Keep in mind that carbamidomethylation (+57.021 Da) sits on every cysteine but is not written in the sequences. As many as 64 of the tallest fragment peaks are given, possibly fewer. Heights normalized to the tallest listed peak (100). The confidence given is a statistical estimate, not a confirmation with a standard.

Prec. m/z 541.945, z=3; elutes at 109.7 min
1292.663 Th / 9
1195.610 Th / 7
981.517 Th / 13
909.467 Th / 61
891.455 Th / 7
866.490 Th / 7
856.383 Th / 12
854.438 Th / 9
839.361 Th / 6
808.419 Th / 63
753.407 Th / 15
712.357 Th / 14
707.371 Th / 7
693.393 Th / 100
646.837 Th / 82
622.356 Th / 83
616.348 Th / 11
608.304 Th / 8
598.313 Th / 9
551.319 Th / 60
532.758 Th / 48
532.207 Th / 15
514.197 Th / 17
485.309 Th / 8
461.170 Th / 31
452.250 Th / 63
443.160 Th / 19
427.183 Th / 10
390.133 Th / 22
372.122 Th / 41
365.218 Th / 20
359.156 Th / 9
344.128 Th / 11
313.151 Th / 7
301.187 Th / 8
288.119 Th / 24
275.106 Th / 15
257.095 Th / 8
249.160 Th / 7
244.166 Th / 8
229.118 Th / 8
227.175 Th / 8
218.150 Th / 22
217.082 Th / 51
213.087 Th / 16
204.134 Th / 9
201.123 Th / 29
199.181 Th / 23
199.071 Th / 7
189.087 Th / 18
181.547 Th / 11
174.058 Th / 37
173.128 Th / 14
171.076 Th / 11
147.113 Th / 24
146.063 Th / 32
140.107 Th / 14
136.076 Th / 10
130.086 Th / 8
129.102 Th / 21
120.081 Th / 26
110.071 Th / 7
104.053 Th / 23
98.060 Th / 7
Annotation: {"y1": 147.113, "y2": 244.166, "y3": 301.187, "y4": 485.309, "y5": 616.348, "y6": 753.407, "y7": 866.490, "y8": 981.517, "y10": 1195.610, "y10^2+": 598.313, "y11": 1292.663, "y11^2+": 646.837, "y12^2+": 712.357, "b2": 201.123, "y1-H2O": 129.102, "y1-NH3": 130.086, "a2": 173.128, "internal-MPD": 344.128, "internal-PDVD": 427.183, "imm(M)": 104.053, "imm(H)": 110.071}
Candidates, best first:
* ISMPDVDLHMK[Propionyl]GPK [90%]
Backbone bonds with an ion: 11 of 13; Protein match: Neuroblast differentiation-associated protein AHNAK (AHNAK, Q09666); Residues: 946-959; Protein's organism: Homo sapiens; Neutral mass: 1622.813 Da

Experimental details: Species in the dataset: Escherichia coli and Homo sapiens. Sample details: strain: A549; material: cells; treatment: 4% formaldehyde fixation; dose: 1 mM labeling reagent; time: 30 min labeling; medium: Ham's F-12K with 10% FBS. Proteins were subjected to digestion with trypsin. Mass spectrometer: Orbitrap Eclipse. Fragmentation method: HCD.